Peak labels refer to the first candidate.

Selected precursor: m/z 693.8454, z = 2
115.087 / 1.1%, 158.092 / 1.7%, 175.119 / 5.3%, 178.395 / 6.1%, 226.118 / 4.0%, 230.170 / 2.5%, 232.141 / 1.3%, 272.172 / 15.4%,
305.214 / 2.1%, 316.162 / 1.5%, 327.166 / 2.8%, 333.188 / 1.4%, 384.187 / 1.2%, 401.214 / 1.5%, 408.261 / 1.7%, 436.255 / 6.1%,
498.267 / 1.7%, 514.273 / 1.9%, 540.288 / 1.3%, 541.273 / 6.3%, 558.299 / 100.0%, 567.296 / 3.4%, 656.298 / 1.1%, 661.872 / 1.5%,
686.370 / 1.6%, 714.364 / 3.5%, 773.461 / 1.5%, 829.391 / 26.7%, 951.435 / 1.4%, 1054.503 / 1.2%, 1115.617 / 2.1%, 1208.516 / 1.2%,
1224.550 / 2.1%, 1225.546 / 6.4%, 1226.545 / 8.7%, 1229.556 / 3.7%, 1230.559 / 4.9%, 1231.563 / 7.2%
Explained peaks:
- y1-NH3, 158.092
- y1, 175.119
- PQ internal, 226.118
- y2, 232.141
- whole tag, 305.214
- y3-NH3, 316.162
- PQT internal, 327.166
- y3, 333.188
- PQTG internal, 384.187
- a1, 408.261
- b1, 436.255
- y5-H2O, 540.288
- y5-NH3, 541.273
- y5, 558.299
- b2, 567.296
- y6-NH3, 656.298
- a3, 686.370
- b3, 714.364
- b4, 829.391
- y8, 951.435
- b6, 1054.503
Shortlist:
  [+304.2071]-MMFDPQTGR - 0.99
Molecular formula: C53[13C]7H96N14[15N]2O17S2
Calculated mass: 1385.6756 Da
Intensity explained: 72%
Cleavages seen: 7 of 8
Measured neutral mass: 1385.676 Da
Order not shown by the fragments: P5-Q6

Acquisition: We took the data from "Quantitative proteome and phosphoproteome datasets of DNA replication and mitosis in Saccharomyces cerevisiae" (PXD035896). Source species: Saccharomyces cerevisiae. The study profiles proteome and phosphoproteome changes during S-phase progression and mitotic arrest in budding yeast. Triplicate cultures were synchronized in G1 with alpha factor and released into fresh medium (harvested at 30 and 40 min, early and late S-phase) or into nocodazole (harvested at 90 min, mitotic arrest). Samples were multiplexed with TMT isobaric tags. Sample conditions: strain: W303; material: cells; genotype: wild type; medium: YEPD (yeast extract, peptone, glucose); method: TMT isobaric labelling. Protease for the digest: trypsin. Tandem mass spectra were obtained by HCD.